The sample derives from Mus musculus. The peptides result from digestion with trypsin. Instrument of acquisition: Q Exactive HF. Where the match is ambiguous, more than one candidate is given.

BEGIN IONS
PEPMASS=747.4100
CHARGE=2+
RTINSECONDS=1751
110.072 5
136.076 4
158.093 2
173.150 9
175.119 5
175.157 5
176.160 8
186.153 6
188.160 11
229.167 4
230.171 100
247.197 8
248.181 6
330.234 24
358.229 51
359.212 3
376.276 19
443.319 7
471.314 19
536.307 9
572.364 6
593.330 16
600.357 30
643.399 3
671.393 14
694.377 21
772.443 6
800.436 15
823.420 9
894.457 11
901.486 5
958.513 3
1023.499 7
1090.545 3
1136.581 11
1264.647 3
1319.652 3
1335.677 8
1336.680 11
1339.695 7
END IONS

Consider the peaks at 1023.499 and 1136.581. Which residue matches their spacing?
Delta = 113.082; match: leucine or isoleucine (L/I) (residue mass 113.084).

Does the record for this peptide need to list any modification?
Yes. Mods: a TMT 6/10/11-plex tag on the N-terminus, carbamidomethylation on C8 and a TMT 6/10/11-plex tag on K9.

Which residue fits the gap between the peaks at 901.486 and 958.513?
Peak-to-peak difference 57.027; matches glycine (G), residue mass 57.021.

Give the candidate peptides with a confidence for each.
[TMT6plex]-QLEAETGC[Carbamidomethyl]K[TMT6plex]
ID confidence: secure
Lower-ranked matches: none

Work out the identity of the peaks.
230.171: intact tag
330.234: a1
358.229: b1
376.276: y1
443.319: a2
471.314: b2
536.307: y2
572.364: a3
593.330: y3
600.357: b3
643.399: a4
671.393: b4
694.377: y4
772.443: a5
800.436: b5
823.420: y5
894.457: y6
901.486: b6
958.513: b7
1023.499: y7
1136.581: y8